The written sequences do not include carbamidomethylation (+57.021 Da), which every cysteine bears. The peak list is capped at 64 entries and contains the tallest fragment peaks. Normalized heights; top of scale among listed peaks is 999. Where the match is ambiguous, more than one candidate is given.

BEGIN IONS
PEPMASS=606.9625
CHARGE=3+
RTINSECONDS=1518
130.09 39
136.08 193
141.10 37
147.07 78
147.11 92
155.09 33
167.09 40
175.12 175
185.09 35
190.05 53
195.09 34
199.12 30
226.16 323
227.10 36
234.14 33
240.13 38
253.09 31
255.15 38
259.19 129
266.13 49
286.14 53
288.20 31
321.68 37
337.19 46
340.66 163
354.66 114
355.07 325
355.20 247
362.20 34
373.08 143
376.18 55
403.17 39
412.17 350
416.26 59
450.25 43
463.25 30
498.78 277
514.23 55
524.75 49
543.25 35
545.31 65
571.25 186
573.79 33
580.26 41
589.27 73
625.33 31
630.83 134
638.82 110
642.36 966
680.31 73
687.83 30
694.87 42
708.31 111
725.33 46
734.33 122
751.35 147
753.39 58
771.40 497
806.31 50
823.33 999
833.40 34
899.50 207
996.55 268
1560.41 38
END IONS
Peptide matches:
  [Acetyl]-RGEEGHDPKEPEQLR: very strong, 99%
Modifications: acetylation on the N-terminus
Intensity explained: 70%
Bond coverage: 12 of 14
Source protein: Heterogeneous nuclear ribonucleoprotein A3 (HNRNPA3, P51991)
Protein positions: 21-35
Taxon: Homo sapiens
Precursor neutral mass: 1817.866 Da
Residues whose order the peaks leave open: G2-E4
Fragment matches: {"y1+": 175.12, "y2+": 288.20, "y3+": 416.26, "y4+": 545.31, "y5+": 642.36, "y5++": 321.68, "y6+": 771.40, "y7+": 899.50, "y7++": 450.25, "y8+": 996.55, "y8++": 498.78, "b1+": 199.12, "b4+": 514.23, "b5+": 571.25, "b6+": 708.31, "b6++": 354.66, "b7+": 823.33, "b7++": 412.17, "b9++": 524.75, "b10++": 589.27, "y5-NH3+": 625.33, "y6-H2O+": 753.39, "b7-NH3+": 806.31, "b7-H2O++": 403.17, "b10-H2O++": 580.26, "a5+": 543.25, "a6+": 680.31, "GH-CO internal": 167.09, "GH internal": 195.09, "PK internal": 226.16, "EP internal": 227.10, "HD internal": 253.09, "PKE-H2O internal": 337.19, "PKE internal": 355.20}

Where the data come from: The sample was obtained from Homo sapiens. The protease used was trypsin. Ion dissociation was performed by HCD.